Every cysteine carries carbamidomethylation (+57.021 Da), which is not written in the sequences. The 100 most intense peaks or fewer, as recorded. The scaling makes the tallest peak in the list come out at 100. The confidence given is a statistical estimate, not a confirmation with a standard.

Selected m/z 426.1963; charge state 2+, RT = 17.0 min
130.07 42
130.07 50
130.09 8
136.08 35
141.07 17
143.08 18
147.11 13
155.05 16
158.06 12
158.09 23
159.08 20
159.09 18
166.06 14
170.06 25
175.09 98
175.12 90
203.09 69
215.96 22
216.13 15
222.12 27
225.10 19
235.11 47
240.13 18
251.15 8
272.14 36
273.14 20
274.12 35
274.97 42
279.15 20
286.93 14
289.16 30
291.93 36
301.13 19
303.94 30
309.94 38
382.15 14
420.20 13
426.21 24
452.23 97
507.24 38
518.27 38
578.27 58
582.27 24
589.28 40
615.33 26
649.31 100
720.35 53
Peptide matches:
#1 MAAASMNR	confident, 99%
Mods: none
Elemental formula: C32H58N12O11S2
Calculated mass: 850.3789 Da
Mass error: -1.1 ppm
Backbone bonds with an ion: 7 of 7
From protein: Sulfhydryl oxidase (QSOX1, A0A9L0S1K0)
Species: Equus caballus
Order not fixed by the main ion series: none
Peaks accounted for: 649.31 y6+, 175.09 a2+, 175.12 y1+, 203.09 b2+, 578.27 y5+, 720.35 y7+, 507.24 y4+, 272.14 y2-NH3+, 274.12 b3+, 289.16 y2+, 158.09 y1-NH3+, 159.08 AS internal, 143.08 AA internal, 141.07 AS-H2O internal, 420.20 y3+

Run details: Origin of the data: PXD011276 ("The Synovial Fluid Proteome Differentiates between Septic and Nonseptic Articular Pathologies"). Organism(s): Equus caballus. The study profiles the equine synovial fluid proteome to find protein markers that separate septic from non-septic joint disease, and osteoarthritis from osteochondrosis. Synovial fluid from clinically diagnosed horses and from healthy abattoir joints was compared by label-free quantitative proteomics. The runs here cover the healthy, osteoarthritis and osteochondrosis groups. Cleavage enzyme: trypsin. For these measurements the instrument was Q Exactive.